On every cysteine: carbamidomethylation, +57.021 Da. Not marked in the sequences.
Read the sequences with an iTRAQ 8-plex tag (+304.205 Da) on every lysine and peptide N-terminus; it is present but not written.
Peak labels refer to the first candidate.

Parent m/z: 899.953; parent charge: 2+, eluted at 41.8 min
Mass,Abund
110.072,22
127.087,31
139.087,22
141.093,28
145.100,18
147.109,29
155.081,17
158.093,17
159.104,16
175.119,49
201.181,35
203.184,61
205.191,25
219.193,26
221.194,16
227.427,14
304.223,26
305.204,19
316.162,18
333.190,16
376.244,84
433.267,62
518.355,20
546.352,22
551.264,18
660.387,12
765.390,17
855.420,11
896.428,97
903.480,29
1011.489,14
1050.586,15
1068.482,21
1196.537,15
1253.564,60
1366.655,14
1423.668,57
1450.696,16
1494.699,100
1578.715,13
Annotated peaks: 175.119 -> y(1), 333.190 -> y(3), 551.264 -> y(5), 765.390 -> y(7), 896.428 -> y(8), 1068.482 -> y(10), 1196.537 -> y(12), 1253.564 -> y(13), 1366.655 -> y(14), 1423.668 -> y(15), 376.244 -> b(1), 433.267 -> b(2), 546.352 -> b(3), 660.387 -> b(5), 903.480 -> b(8), 158.093 -> y(1)-NH3, 316.162 -> y(3)-NH3, 518.355 -> a(3)
Proposed peptides:
- AGLGGAGDMTLSMTGR, 99%
Chemical formula: C66[13C]7H127N22[15N]O25S2
Calculated mass: 1797.9020 Da
Bond coverage: 11 of 15
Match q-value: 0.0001
Observed mass: 1797.891 Da

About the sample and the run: Source species: Capra hircus. Protease used: trypsin. Data acquired on Q Exactive HF.